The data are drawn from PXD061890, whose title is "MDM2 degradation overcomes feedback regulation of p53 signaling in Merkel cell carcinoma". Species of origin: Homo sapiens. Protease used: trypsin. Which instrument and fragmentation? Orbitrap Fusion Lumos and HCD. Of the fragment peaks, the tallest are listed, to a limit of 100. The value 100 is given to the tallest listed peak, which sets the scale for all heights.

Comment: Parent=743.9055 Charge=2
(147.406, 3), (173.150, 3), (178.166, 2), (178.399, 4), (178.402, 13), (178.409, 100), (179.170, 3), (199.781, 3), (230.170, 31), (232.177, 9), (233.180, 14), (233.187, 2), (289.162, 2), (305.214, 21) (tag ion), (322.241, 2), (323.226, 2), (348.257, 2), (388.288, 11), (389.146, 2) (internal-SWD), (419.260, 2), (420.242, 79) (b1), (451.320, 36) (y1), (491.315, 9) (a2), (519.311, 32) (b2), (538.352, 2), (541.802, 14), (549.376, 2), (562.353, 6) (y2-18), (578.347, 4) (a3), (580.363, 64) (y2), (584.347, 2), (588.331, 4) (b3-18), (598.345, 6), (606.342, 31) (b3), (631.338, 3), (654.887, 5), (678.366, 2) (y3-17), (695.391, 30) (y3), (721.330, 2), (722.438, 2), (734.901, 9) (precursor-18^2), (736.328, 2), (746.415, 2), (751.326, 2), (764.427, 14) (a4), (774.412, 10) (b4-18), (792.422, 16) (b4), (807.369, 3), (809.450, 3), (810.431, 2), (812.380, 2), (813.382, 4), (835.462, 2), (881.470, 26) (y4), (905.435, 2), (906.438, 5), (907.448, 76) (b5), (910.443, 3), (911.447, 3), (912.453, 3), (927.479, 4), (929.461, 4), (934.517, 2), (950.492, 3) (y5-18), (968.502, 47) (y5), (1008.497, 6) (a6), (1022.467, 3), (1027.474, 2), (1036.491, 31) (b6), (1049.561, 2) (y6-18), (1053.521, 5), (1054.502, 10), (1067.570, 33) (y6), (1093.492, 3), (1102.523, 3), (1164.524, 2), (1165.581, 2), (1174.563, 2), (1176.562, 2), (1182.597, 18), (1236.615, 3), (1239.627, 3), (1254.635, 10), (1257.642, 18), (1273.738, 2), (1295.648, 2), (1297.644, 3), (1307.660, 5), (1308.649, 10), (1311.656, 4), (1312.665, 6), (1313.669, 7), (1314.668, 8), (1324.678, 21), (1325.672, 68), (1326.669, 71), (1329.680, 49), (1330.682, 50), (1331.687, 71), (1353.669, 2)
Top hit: [TMTpro]-DVSWDEK[TMTpro] (almost certain)
Mods: a TMTpro tag on the N-terminus and a TMTpro tag on K7
Share of listed intensity explained: 44%
Cleavages seen: 6 of 6
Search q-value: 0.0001
Protein: G protein-regulated inducer of neurite outgrowth 1 (GPRIN1, Q7Z2K8)
Protein positions: 912-918
Measured neutral mass: 1485.796 Da
Order not shown by the fragments: none